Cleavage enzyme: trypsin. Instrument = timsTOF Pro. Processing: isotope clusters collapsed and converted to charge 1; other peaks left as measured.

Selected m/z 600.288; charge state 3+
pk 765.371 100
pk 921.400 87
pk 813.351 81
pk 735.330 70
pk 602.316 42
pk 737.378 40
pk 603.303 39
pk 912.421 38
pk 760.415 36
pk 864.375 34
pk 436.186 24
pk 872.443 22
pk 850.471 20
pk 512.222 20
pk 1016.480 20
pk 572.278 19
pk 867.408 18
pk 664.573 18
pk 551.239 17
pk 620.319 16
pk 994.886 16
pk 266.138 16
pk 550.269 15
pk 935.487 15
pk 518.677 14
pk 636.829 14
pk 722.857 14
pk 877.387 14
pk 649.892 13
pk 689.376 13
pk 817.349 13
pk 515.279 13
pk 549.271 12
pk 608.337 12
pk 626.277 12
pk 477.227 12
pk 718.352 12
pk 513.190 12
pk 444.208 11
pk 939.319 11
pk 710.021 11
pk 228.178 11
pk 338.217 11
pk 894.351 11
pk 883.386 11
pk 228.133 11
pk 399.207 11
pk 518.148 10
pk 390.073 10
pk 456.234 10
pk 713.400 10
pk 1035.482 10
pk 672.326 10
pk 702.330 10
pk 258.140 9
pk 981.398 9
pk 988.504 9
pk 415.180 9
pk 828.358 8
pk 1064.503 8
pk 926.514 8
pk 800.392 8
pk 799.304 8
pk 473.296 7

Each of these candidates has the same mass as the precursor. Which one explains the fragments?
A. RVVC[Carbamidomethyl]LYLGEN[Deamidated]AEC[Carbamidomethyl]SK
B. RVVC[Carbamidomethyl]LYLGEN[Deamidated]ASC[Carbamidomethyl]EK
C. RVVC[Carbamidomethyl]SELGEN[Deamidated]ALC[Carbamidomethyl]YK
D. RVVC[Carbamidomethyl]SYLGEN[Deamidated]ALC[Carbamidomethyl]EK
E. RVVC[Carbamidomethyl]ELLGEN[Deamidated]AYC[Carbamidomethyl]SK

(D)

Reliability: 99%
Fragment matches:
* 765.371 = b6+
* 921.400 = y8+
* 813.351 = y14-NH3++
* 735.330 = y6+
* 602.316 = b5+
* 737.378 = a6+
* 864.375 = y7+
* 436.186 = y3+
* 1016.480 = y9-H2O+
* 620.319 = y5+
* 266.138 = y4-H2O++
* 935.487 = b8+
* 515.279 = b4+
* 549.271 = y4+
* 228.178 = a2+
* 338.217 = b3-NH3+
* 258.140 = b4++
* 415.180 = LGEN[Deamidated] internal
* 1064.503 = b9+